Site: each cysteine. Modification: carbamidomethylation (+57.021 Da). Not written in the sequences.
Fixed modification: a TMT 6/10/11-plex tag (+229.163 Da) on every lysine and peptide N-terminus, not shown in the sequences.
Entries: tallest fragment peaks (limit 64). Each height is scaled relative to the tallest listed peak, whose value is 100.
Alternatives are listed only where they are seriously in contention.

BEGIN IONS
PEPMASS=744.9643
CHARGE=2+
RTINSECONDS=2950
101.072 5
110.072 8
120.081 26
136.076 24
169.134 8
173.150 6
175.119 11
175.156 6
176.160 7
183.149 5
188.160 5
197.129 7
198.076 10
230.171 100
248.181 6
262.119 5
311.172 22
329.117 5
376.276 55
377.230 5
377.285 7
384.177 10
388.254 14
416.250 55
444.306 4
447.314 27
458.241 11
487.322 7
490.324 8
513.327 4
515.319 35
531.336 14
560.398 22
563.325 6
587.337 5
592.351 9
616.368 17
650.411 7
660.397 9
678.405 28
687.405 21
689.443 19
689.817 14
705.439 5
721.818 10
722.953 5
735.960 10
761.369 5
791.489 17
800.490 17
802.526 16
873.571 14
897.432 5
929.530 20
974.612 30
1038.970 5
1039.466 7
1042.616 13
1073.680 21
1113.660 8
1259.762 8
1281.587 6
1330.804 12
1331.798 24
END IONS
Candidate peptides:
#1 WVTALELAK (99%)
Calculated monoisotopic mass: 1487.9117 Da | Matched intensity: 56% | Bond coverage: 8 of 8 | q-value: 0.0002 | Protein: Oxysterol-binding protein (Osbp, D4A9D8) | Residues: 170-178 | Observed mass: 1487.914 Da
Peak identities:
| m/z | ion |
|---|---|
| 230.171 | whole tag |
| 376.276 | y1 |
| 416.250 | b1 |
| 515.319 | b2 |
| 974.612 | y7 |
| 447.314 | y2 |
| 560.398 | y3 |
| 1073.680 | y8 |
| 687.405 | b4 |
| 929.530 | b6 |
| 689.443 | y4 |
| 800.490 | b5 |
| 616.368 | b3 |
| 802.526 | y5 |
| 388.254 | a1 |
| 873.571 | y6 |
| 1042.616 | b7 |
| 735.960 | p-H2O++ |
| 1113.660 | b8 |
| 487.322 | a2 |

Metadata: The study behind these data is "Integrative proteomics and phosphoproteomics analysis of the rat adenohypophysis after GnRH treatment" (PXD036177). Sample organism: Rattus norvegicus. The sample: material: adenohypophysis; multiplexed conditions: negative control and GnRH (gonadorelin) treated. The proteins underwent trypsin digestion. Instrument used: Q Exactive HF. Fragmentation used: HCD.